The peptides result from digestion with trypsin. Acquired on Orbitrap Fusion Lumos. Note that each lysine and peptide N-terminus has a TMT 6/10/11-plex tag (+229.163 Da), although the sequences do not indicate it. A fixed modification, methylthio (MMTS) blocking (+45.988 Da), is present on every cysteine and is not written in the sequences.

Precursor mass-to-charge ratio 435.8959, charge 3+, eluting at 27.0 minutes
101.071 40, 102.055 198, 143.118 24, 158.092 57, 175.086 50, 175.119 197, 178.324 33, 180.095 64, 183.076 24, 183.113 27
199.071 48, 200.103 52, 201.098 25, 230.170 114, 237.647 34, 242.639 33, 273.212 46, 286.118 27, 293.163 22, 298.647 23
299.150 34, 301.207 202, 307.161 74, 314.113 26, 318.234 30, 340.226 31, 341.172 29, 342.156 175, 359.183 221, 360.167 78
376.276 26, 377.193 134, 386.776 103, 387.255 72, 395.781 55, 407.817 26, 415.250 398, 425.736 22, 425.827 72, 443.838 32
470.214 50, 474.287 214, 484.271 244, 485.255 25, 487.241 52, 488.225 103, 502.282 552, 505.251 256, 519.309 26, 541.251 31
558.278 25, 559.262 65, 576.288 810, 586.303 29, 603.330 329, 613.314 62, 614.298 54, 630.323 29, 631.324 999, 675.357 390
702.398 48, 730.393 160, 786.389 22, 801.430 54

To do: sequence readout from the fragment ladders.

Precursor record: m/z 435.8959 | charge 3+ | neutral mass 1304.666 Da.

y ladder as read from the C-terminus, with water plus a proton (19.018) as the base:
y1 175.119: +156.101 = R
y 377.193: +202.074 = maybe A + M, or D + S; order not shown
y 505.251: +128.058 = Q
y 576.288: +71.037 = A
y 675.357: +99.069 = V
Going from the last y ion to the whole peptide (MH+): 630.32 = a gap that this step does not resolve

From a start of one proton (1.007), the b ions read from the N-terminal end:
b1 301.207: +300.200 = A with the terminal +229.16
b2 415.250: +114.043 = N
b3 502.282: +87.032 = S
b4 631.324: +129.042 = E
b5 730.393: +99.069 = V
b6 801.430: +71.037 = A
Remainder from the last b ion to MH+ minus water: 486.23 = a gap that this step does not resolve

Sequence with mass gaps: ANSEVAQ(202.074 Da)R.

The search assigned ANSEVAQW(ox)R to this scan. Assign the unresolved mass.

202.074 = W(ox) (calculated 202.074)
Calculated mass 1304.668 Da; observed 1304.666 Da.

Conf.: 90%
Annotation: 175.119: y1 +R; 377.193: y2 +W(ox); 505.251: y3 +Q; 576.288: y4 +A; 675.357: y5 +V; 301.207: b1 +A; 415.250: b2 +N; 502.282: b3 +S; 631.324: b4 +E; 730.393: b5 +V; 801.430: b6 +A; 158.092: y1-NH3; 359.183: y2-H2O; 360.167: y2-NH3; 487.241: y3-H2O; 488.225: y3-NH3; 558.278: y4-H2O; 559.262: y4-NH3; 786.389: y6-H2O; 484.271: b3-H2O; 485.255: b3-NH3; 613.314: b4-H2O; 614.298: b4-NH3; 273.212: a1; 387.255: a2; 474.287: a3; 603.330: a4; 702.398: a5; 200.103: AQ internal; 101.071: immonium Q; 102.055: immonium E; 230.170: cleaved tag